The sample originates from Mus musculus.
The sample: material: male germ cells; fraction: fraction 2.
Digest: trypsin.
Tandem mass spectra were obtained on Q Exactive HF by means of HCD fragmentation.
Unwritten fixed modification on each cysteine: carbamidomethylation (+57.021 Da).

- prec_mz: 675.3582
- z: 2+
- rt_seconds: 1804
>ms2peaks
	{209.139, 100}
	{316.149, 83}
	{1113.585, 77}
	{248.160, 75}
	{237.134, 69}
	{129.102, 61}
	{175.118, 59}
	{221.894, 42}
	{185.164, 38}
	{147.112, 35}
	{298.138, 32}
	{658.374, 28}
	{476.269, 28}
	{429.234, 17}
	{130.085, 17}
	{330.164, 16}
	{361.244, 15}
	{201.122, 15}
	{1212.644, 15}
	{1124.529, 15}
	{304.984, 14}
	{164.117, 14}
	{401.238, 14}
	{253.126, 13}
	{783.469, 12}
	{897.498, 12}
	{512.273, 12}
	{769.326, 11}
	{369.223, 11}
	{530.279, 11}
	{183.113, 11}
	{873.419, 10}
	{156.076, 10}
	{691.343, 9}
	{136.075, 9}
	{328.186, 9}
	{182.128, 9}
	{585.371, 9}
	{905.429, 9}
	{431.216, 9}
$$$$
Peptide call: HVSENPTPLTVR
Probability correct: 0.99
PTMs: none | Theoretical neutral mass: 1348.7099 Da | Precursor error: -6.0 ppm | Share of listed intensity explained: 44% | Bonds covered: 6 of 11 | From protein: Leucine-rich repeat-containing protein 47 (Lrrc47, Q505F5) | Residues: 312-323 | Species: Mus musculus | Measured neutral mass: 1348.702 Da | Order not fixed by the main ion series: S3-E4, P6-T7, P8-V11
Fragment annotation:
mz,ion
175.12,y1
585.37,y5
783.47,y7
897.50,y8
1113.59,y10
1212.64,y11
237.13,b2
209.14,a2
298.14,VSE-H2O internal
316.15,VSE internal